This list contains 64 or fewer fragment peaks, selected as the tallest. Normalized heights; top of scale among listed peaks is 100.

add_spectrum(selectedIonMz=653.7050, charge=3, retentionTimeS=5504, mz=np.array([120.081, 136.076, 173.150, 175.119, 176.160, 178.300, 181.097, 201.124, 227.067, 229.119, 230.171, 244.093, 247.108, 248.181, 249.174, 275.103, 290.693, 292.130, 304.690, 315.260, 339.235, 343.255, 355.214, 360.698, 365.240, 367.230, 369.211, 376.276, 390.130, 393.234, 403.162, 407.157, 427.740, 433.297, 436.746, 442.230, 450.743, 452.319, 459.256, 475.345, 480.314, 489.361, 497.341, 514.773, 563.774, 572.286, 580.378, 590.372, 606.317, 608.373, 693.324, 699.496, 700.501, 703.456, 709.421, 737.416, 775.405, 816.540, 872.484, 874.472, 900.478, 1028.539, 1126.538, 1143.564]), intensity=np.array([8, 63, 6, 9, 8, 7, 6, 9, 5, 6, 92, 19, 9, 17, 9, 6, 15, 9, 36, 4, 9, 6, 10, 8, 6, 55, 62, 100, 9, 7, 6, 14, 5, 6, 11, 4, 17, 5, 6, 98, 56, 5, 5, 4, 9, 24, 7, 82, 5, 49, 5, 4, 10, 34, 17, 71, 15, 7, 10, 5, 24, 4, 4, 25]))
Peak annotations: 136.076 imm. Y; 201.124 internal-DL-CO; 229.119 internal-DL; 230.171 cleaved tag; 244.093 internal-QD; 292.130 internal-YQ; 304.690 b3++; 339.235 a1; 360.698 b4-NH3++; 367.230 b1; 369.211 b4++; 376.276 y1; 407.157 internal-YQD; 442.230 b5-NH3++; 450.743 b5++; 452.319 a2; 475.345 y2; 480.314 b2; 514.773 b6++; 563.774 b7-NH3++; 572.286 b7++; 580.378 a3; 590.372 y3; 608.373 b3; 703.456 y4; 709.421 a4; 737.416 b4; 816.540 y5; 872.484 a5; 900.478 b5; 1028.539 b6; 1126.538 b7-NH3; 1143.564 b7
Best hit: [TMT6plex]-HLQEYQDLLN[Deamidated]VK[TMT6plex] (99%)
Modifications: a TMT 6/10/11-plex tag on the N-terminus, deamidation on N10 and a TMT 6/10/11-plex tag on K12; Chemical formula: C83[13C]8H145N19[15N]2O26; Precursor error: +2.7 ppm; Intensity explained: 81%; Backbone bonds with an ion: 11 of 11; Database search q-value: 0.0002; Organism: Mus musculus; Residues the ladder does not order: none

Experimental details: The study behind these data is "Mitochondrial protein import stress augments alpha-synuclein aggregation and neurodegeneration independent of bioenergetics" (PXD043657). In terms of species, the sample is from Mus musculus. Experimental condition: material: spinal cord, Triton X-100 insoluble fraction; extract: 0.5% Triton X-100 insoluble fraction. Cleavage enzyme: trypsin. For these measurements the instrument was Orbitrap Fusion Lumos.